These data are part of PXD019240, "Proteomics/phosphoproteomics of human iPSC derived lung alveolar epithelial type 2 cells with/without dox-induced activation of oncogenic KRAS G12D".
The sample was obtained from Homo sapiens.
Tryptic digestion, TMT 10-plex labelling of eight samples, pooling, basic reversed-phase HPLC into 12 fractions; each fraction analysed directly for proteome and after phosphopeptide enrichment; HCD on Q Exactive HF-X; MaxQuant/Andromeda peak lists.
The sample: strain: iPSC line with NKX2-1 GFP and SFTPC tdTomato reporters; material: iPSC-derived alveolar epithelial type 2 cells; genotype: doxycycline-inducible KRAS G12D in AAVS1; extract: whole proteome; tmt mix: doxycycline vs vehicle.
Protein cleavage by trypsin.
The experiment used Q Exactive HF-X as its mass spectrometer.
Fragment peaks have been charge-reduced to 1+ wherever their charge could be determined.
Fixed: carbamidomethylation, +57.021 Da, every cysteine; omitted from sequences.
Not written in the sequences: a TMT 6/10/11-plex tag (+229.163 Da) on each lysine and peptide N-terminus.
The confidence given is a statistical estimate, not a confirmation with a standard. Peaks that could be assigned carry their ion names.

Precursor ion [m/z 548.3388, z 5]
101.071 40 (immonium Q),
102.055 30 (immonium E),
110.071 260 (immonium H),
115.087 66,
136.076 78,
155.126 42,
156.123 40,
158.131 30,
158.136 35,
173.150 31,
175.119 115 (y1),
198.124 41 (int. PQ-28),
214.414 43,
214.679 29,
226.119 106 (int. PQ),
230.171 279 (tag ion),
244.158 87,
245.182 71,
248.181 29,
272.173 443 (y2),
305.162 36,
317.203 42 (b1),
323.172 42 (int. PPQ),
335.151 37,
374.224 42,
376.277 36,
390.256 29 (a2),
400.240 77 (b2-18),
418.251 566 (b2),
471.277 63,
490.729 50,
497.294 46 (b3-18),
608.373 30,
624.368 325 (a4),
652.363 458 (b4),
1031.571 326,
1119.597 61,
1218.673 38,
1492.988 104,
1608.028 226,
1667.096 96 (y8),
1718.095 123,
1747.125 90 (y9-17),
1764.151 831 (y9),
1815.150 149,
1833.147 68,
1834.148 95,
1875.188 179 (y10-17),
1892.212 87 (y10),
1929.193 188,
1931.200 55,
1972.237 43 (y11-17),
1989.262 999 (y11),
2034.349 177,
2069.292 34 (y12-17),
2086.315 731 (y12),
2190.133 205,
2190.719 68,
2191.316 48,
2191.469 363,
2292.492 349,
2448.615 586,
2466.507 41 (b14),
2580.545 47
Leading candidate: STPHPPQPPKKPKEPR (confidence 0.99)
Modifications: only the fixed ones
Calculated mass: 2736.6574 Da
Error: +0.1 ppm
Explained intensity: 59%
Bond coverage: 9 of 15
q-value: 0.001
Species: Homo sapiens
Residues whose order the peaks leave open: P3-H4, P9-E14